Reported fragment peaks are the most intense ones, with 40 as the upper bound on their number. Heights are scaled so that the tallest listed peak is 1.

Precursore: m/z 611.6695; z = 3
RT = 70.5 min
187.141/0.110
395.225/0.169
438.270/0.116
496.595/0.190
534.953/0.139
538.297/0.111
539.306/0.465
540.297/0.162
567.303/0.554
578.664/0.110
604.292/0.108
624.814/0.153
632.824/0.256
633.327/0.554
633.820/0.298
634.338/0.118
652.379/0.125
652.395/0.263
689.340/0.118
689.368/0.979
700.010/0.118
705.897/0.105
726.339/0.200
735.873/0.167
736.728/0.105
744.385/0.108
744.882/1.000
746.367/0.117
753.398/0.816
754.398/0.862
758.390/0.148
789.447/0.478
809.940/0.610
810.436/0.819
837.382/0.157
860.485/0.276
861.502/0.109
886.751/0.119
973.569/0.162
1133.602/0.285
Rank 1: TLIQLMC[+57.0215]LAHLHINR
Probability correct: 99%
Molecular formula: C80H137N25O20S2; Precursor error: -2.5 ppm; Matched intensity: 63%; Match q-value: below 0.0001; Observed mass: 1831.987 Da; Residues the ladder does not order: T1-L2, H12-R15
Peak annotations: 187.14 [a2], 395.23 [y6++], 438.27 [b4-H2O], 539.31 [y4], 540.30 [y13+++], 567.30 [y9++], 632.82 [y10++], 652.40 [y5], 689.37 [y11++], 744.88 [y12-NH3++], 753.40 [y12++], 789.45 [y6], 809.94 [y13++], 810.44 [y13++ isotope], 860.49 [y7], 973.57 [y8], 1133.60 [y9]

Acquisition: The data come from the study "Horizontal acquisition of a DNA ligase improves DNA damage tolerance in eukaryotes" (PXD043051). The sample was obtained from Adineta vaga. Recorded for this sample: material: whole animal soluble protein extract. Digested with trypsin. Acquired on timsTOF Pro.